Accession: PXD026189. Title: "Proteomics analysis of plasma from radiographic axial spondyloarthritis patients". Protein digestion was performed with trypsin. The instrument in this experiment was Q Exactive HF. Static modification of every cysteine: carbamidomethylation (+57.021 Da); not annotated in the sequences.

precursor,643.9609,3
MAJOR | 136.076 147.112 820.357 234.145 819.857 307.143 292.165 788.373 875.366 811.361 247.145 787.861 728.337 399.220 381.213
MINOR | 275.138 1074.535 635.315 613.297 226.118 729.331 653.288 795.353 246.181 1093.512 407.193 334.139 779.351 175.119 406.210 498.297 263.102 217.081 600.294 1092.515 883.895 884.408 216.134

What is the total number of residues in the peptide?
Residue count: 16.

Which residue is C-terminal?
It is lysine (K).

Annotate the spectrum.
  147.11 y1
  234.15 y2
  381.21 y3
  613.30 y5
  728.34 y6
  875.37 y7
  653.29 y11 2+
  819.86 y14 2+
  883.90 y15 2+
  292.17 b2
  407.19 b3
  216.13 y2-H2O
  787.86 y14-CH4SO 2+
  811.36 y14-NH3 2+
  275.14 b2-NH3
  795.35 b7-H2O
  263.10 internal N[Deamidated]F
  334.14 internal N[Deamidated]FA
  136.08 Y immonium
  820.36 y14 2+ 13C

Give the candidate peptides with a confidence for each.
1) YKN[Deamidated]FATSNKM[Oxidation]DMTFSK [highly likely, 85%]
2) YKNFATSN[Deamidated]KM[Oxidation]DMTFSK [less likely, 10%]
Localization is not certain.

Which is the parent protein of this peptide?
Apolipoprotein B-100 (APOB, P04114), residues 1578 to 1593.

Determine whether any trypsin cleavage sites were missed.
Cleavage was missed after K2 and K9, for a total of 2.